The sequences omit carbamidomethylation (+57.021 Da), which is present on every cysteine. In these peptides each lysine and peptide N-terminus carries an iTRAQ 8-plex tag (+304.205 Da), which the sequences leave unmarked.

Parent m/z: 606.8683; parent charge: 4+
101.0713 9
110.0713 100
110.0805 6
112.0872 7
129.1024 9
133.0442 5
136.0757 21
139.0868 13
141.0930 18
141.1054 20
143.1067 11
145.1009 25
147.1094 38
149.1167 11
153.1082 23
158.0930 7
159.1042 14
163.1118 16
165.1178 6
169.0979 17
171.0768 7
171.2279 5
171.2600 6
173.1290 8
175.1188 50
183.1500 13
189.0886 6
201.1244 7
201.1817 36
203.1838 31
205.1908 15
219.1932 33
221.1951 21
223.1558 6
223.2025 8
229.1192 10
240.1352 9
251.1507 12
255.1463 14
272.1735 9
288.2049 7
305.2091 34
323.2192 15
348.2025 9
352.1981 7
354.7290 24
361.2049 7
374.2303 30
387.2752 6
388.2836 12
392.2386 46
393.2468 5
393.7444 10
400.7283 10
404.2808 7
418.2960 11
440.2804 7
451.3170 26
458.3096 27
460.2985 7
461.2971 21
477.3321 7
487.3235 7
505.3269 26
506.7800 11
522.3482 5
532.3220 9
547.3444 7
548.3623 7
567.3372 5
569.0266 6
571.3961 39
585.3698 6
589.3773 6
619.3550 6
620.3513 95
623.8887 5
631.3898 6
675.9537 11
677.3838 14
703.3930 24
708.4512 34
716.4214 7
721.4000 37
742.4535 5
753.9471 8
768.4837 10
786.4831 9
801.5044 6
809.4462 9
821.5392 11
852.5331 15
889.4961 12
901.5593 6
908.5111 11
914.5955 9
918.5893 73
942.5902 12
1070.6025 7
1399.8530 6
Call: SLDTPAANKPLHLAVLR, probability 0.99
PTMs: only the fixed ones
Molecular formula: C95[13C]14H186N30[15N]2O29
Theoretical neutral mass: 2423.4474 Da
Mass error: -1.4 ppm
Share of listed intensity explained: 49%
Bond coverage: 14 of 16
Measured neutral mass: 2423.444 Da
Residues the ladder does not order: P5-A6, A7-N8
Marked peaks: 110.0713 is immonium H, 620.3513 is b3, 918.5893 is y8, 175.1188 is y1, 392.2386 is b1, 571.3961 is y5, 721.4000 is b4, 708.4512 is y6, 458.3096 is y4, 505.3269 is b2, 703.3930 is b4-18, 354.7290 is y6(2+), 169.0979 is internal-PA, 852.5331 is y13(2+), 251.1507 is internal-LH, 889.4961 is b6, 821.5392 is y7, 675.9537 is y9(2+), 768.4837 is y11(2+), 229.1192 is internal-LD, 240.1352 is internal-PAA, 348.2025 is internal-PLH, 532.3220 is internal-PLHLA, 786.4831 is internal-PAANK, 753.9471 is b9(2+), 201.1244 is internal-LD-28, 477.3321 is a2, 112.0872 is immonium R-17, 288.2049 is y2, 158.0930 is y1-17, 487.3235 is b2-18, 631.3898 is internal-PLHLAV, 901.5593 is y8-17, 387.2752 is y3, 223.1558 is internal-LH-28

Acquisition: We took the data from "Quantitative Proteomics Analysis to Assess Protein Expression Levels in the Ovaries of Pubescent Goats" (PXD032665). This one is from Capra hircus. Sample conditions: strain: Anhui white goat; material: ovary; itraq mix: prepubertal and pubertal ovaries. Protease: trypsin. Acquisition was done on Q Exactive HF.